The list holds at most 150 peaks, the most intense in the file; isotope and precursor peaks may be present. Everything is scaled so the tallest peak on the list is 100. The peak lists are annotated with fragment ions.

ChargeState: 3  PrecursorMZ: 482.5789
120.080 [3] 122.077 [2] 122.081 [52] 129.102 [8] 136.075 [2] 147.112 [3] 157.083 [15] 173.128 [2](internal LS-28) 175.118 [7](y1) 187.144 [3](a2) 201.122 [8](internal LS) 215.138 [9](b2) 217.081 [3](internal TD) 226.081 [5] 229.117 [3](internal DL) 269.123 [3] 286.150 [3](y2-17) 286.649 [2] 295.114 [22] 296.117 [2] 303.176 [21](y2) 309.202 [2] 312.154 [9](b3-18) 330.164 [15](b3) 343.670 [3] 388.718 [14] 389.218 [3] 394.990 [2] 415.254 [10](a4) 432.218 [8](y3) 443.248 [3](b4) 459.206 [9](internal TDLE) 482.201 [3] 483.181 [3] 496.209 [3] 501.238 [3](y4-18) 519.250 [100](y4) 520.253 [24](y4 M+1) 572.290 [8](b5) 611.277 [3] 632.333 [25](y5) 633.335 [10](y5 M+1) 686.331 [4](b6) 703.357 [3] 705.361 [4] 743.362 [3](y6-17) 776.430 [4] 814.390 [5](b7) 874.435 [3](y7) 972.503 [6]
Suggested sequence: ITDLENQLSEQR (confidence 99%)
Calculated mass: 1444.7158 Da; Precursor mass error: -0.6 ppm; Bond coverage: 10 of 11; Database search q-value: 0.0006; Protein match: Uncharacterized protein (SS50377_11570, V6LVG9); Location: 164-175; Species: Spironucleus salmonicida

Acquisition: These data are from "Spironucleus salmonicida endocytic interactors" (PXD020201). Biological source: Spironucleus salmonicida. Experimental condition: extract: native anti-HA co-immunoprecipitation eluate. The peptides result from digestion with trypsin. The instrument was Orbitrap Fusion Lumos.